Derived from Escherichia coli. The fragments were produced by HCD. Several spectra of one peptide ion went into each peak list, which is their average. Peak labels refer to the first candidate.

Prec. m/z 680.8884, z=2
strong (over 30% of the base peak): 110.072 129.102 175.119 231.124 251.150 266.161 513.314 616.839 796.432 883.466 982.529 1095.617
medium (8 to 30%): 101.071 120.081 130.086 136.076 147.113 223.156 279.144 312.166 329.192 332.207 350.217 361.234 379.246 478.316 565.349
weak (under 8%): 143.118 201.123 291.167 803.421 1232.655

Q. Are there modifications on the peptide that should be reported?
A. None to report.

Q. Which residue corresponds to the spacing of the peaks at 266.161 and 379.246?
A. The peaks are 113.085 apart, matching leucine or isoleucine (L/I) with residue mass 113.084.

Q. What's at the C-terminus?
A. That is arginine (R).

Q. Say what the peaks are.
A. {"175.119": "y(1) +R", "329.192": "y(3) +PG", "513.314": "y(5) +AL", "796.432": "y(8) +PAD", "883.466": "y(9) +S", "982.529": "y(10) +V", "1095.617": "y(11) +L", "1232.655": "y(12) +H", "616.839": "y(12)++", "266.161": "b(2) +KH", "379.246": "b(3) +L", "478.316": "b(4) +V", "565.349": "b(5) +S", "312.166": "y(3)-NH3", "361.234": "b(3)-H2O", "223.156": "int HL-CO", "251.150": "int HL", "350.217": "int HLV", "110.072": "Imm-H"}

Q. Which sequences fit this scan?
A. KHLVSPADALPGR
Confidence in the match: 99%
Other contenders: none close